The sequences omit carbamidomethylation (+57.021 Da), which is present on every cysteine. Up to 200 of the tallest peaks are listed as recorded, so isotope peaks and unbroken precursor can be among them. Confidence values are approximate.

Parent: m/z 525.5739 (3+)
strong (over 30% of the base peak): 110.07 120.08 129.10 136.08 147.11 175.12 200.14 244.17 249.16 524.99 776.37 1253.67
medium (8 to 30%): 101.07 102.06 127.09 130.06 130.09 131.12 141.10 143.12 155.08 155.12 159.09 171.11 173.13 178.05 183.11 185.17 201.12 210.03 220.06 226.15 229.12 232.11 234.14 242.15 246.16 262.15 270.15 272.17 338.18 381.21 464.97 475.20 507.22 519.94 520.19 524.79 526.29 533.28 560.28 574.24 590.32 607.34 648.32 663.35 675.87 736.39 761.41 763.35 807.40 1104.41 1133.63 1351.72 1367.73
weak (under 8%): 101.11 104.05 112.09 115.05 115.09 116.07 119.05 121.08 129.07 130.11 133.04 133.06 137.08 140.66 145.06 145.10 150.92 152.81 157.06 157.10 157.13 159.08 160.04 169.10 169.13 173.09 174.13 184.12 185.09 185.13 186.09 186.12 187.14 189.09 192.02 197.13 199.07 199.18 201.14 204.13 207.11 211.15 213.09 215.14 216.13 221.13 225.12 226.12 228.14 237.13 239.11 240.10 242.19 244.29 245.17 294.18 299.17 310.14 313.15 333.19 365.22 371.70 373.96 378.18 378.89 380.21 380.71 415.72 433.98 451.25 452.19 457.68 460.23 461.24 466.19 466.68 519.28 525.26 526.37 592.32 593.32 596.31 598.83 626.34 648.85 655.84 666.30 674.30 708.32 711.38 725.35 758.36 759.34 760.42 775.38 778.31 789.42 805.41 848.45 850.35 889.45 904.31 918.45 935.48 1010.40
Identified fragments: 147.11: y1 +K | 244.17: y2 +P | 666.30: y5 +CFD | 763.35: y6 +P | 1010.40: y8 +CS | 574.24: y9²⁺ +H | 674.30: y11²⁺ +TV | 228.14: b2 +NI | 725.35: b6 | 129.10: y1-H2O | 130.09: y1-NH3 | 226.15: y2-H2O | 708.32: b6-NH3 | 200.14: a2 | 338.18: int(TVH) | 520.19: int(PCFD) | 101.11: Imm-K | 110.07: Imm-H | 120.08: Imm-F | 133.04: Imm-C(cam) | 121.08: Imm-F 13C | 130.11: y1-H2O 13C | 201.14: a2 13C | 245.17: y2 13C
Putative peptide: NITVHCSPCFDPK
Confidence: 0.99
Next best: none
Modifications: only the fixed ones; Monoisotopic mass: 1573.7017 Da; Precursor mass error: -1.2 ppm; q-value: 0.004; Measured neutral mass: 1573.700 Da; Order not shown by the fragments: N1-I2, T3-V4, C9-D11

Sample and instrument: Sampled organism(s): Trypanosoma brucei. Experimental condition: material: cells; time: bloodstream form. Digest: trypsin. Spectra were acquired on Q Exactive. Where isotope peaks gave a fragment's charge, it was converted to its singly charged m/z.